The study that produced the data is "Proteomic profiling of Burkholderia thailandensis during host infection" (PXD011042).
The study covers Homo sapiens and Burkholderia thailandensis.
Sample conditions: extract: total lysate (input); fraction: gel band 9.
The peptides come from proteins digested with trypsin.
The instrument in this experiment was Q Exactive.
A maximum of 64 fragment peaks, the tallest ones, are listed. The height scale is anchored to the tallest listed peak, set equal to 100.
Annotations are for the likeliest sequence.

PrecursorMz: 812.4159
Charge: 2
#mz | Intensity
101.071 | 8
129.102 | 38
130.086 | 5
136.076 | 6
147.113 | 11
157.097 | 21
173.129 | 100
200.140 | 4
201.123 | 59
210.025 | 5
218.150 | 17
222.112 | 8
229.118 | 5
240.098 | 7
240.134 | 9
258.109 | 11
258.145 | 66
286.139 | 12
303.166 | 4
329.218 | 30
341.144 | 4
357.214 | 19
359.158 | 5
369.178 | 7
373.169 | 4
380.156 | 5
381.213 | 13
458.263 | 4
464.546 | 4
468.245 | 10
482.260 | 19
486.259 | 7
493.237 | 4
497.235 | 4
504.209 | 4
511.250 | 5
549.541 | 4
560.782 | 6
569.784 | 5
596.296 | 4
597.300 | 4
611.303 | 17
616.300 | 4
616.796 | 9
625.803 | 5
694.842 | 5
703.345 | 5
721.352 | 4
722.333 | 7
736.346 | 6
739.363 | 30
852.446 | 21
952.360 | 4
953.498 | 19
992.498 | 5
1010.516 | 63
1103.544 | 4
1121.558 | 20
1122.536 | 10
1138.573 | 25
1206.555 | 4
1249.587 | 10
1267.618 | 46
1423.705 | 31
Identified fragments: 147.113 is y1 +K, 218.150 is y2 +A, 381.213 is y3 +Y, 482.260 is y4 +T, 611.303 is y5 +E, 739.363 is y6 +Q, 852.446 is y7 +I, 953.498 is y8 +T, 1010.516 is y9 +G, 1138.573 is y10 +Q, 1267.618 is y11 +E, 1423.705 is y13 +GV, 201.123 is b2 +TV, 258.145 is b3 +G, 357.214 is b4 +V, 486.259 is b5 +E, 129.102 is y1-18, 130.086 is y1-17, 200.140 is y2-18, 721.352 is y6-18, 722.333 is y6-17, 992.498 is y9-18, 1121.558 is y10-17, 560.782 is y10-18^2, 625.803 is y11-17^2, 703.345 is y13-18^2, 240.134 is b3-18, 468.245 is b5-18, 173.129 is a2, 329.218 is a4, 458.263 is a5, 157.097 is int(VG), 229.118 is int(VE), 240.098 is int(EQ-18), 258.109 is int(EQ), 286.139 is int(GVE), 341.144 is int(QET-18), 359.158 is int(QET), 101.071 is imm. Q, 136.076 is imm. Y
Possible identities: {"TVGVEQGTIQETYAK": "secure"}
Mods: none
Elemental formula: C70H114N18O26
Theoretical neutral mass: 1622.8152 Da
Matched intensity: 86%
Cleavages seen: 13 of 14
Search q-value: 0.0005
Taxon: Burkholderia thailandensis
Precursor neutral mass: 1622.817 Da
Order not fixed by the main ion series: T1-V2